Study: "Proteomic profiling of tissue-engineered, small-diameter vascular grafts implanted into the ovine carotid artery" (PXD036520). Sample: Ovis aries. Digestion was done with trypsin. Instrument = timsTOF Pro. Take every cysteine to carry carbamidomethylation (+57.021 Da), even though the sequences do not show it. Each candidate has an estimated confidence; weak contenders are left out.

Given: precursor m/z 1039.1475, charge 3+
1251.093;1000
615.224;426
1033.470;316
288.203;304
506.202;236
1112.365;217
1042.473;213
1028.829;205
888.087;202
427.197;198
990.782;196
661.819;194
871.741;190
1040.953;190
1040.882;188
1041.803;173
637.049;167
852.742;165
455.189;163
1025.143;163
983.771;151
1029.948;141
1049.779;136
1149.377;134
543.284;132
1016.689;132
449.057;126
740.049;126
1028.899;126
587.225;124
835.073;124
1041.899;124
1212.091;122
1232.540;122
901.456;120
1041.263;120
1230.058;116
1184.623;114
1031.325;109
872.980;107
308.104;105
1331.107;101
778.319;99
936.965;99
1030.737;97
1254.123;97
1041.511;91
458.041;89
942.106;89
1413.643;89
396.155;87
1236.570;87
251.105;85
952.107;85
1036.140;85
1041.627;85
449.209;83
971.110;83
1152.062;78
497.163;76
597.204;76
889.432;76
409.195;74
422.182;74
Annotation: y2 +LR at 288.203 | y20(2+) at 1152.062 | y22(2+) +PT at 1251.093 | y23(2+) +C at 1331.107 | y25(3+) +SY at 971.110 | b4 at 455.189 | b5 +C at 615.224 | b5-H2O at 597.204 | a4 at 427.197 | a5 at 587.225 | p-NH3(3+) at 1033.470
First choice: FGSYCPTTCGIADFLSNYQTSVDKDLR, 0.60
Observed mass: 3114.421 Da